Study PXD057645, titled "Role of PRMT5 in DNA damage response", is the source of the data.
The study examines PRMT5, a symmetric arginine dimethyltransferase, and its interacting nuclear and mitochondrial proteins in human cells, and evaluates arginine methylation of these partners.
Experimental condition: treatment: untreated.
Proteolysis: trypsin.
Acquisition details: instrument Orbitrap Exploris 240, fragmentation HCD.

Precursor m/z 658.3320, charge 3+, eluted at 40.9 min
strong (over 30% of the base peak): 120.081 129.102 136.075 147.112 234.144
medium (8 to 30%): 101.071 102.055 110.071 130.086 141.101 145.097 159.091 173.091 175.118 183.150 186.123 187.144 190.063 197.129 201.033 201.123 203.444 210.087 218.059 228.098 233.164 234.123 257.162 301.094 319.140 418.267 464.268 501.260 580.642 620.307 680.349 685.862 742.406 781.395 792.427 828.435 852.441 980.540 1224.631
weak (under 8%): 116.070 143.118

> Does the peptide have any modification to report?
Yes, modified as follows: carbamidomethylation on C2.

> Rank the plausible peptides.
GC[Carbamidomethyl]TATLGNFAKATFDAISK (confidence 99%)

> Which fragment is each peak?
  120.081 imm F
  129.102 y1-H2O
  130.086 y1-NH3
  147.112 y1
  190.063 a2
  201.123 y4-NH3^2+
  218.059 b2
  234.144 y2
  301.094 b3-H2O
  319.140 int(GNF)
  418.267 y4
  680.349 y6
  781.395 y7
  792.427 y15^2+
  852.441 y8
  980.540 y9